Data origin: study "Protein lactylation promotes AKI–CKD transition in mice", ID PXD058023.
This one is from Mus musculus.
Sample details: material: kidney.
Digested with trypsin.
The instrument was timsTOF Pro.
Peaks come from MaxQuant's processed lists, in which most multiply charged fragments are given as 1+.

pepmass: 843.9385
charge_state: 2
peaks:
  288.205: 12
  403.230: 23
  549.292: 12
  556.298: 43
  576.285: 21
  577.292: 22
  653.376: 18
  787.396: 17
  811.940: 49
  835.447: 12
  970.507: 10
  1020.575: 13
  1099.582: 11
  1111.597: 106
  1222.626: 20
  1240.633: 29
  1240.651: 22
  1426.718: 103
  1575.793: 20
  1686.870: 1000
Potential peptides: {"LFWEPM[Oxidation]K[hydroxyisobutyryl]IHDIR": "85%", "something else": "15%"}
Mods: oxidation on M6 and hydroxyisobutyrylation on K7
Precursor mass error: +1.5 ppm
Cleavages seen: 7 of 11
Observed mass: 1685.862 Da
Stretches of unproven order: P5-K7, I8-H9, I11-R12
Ion assignments:
288.205,y2
403.230,y3
556.298,y8(2+)
576.285,b4
653.376,y5
787.396,y11(2+)
811.940,precursor-64(2+)
970.507,b7-64
1111.597,y8
1222.626,y9-18
1240.633,y9
1426.718,y10
1686.870,precursor